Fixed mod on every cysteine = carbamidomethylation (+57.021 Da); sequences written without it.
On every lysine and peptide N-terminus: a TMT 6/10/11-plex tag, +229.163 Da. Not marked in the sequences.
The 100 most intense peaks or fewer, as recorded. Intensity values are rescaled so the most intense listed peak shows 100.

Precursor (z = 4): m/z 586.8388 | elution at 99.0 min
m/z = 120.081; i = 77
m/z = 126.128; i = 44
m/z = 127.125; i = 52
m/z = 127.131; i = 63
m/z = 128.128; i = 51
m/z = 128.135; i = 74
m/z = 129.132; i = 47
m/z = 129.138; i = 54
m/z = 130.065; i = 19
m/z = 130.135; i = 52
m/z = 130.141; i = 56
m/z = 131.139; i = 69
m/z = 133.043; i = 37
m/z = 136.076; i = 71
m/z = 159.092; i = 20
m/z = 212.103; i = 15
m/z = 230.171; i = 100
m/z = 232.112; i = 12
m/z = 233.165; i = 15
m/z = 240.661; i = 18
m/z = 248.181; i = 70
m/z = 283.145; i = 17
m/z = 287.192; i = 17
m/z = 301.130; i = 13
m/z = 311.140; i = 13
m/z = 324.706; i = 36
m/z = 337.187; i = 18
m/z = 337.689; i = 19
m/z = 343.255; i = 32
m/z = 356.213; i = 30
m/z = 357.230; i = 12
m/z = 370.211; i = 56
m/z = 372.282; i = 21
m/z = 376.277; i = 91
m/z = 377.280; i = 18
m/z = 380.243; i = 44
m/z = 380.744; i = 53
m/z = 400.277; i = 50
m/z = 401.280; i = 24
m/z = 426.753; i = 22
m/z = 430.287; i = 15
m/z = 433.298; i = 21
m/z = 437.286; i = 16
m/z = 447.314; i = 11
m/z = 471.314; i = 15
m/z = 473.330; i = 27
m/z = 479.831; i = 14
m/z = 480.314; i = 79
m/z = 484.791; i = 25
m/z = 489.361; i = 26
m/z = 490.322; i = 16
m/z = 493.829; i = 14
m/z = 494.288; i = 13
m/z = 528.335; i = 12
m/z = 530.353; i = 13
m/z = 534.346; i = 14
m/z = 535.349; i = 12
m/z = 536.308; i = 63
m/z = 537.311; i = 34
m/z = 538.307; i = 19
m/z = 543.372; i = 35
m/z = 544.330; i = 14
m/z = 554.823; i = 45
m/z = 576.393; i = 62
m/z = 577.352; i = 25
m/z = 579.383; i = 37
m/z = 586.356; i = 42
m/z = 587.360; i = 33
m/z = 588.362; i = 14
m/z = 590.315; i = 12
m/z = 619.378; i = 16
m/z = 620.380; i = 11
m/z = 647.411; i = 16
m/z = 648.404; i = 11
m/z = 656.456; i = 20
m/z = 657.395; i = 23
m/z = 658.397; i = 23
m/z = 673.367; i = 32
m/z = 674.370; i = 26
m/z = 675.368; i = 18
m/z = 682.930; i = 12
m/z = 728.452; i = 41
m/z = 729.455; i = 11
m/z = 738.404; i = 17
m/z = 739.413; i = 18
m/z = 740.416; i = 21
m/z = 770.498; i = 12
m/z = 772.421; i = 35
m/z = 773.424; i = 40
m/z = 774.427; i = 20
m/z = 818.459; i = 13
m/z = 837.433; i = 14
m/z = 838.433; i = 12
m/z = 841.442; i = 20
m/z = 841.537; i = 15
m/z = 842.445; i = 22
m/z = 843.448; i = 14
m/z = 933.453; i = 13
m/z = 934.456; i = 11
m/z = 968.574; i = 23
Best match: IHVCLYFITPTGHSLK
Confidence: high, 99%
Precursor error: +3.5 ppm
Backbone bonds with an ion: 10 of 15
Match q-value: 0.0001
Order taken from the database: Y6-T9, P10-G12
Assignments: 120.081 [imm(F)], 126.128 [reporter], 127.125 [reporter], 127.131 [reporter], 128.128 [reporter], 128.135 [reporter], 129.132 [reporter], 129.138 [reporter], 130.135 [reporter], 130.141 [reporter], 131.139 [reporter], 133.043 [imm(C(cam))], 136.076 [imm(Y)], 230.171 [tag ion], 240.661 [b2^2], 343.255 [b1], 357.230 [y4^2], 370.211 [b4^2], 376.277 [y1], 377.280 [y1 13C], 426.753 [b5^2], 480.314 [b2], 484.791 [y7^2], 489.361 [y2], 537.311 [LYFI internal], 576.393 [y3], 579.383 [b3], 590.315 [b13^3], 738.404 [y11-17^2], 739.413 [b4], 968.574 [y7]
Probably mixed in: SNLLALVGGGSSPK (3+), giving 473.330 [y2], 544.330 [b3], 728.452 [b5], 818.459 [y7], 841.537 [b6]

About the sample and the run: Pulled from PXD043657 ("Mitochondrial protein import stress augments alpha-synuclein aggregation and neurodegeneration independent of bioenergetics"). Source organism: Mus musculus. Cleaved with trypsin. The instrument in this experiment was Orbitrap Fusion Lumos.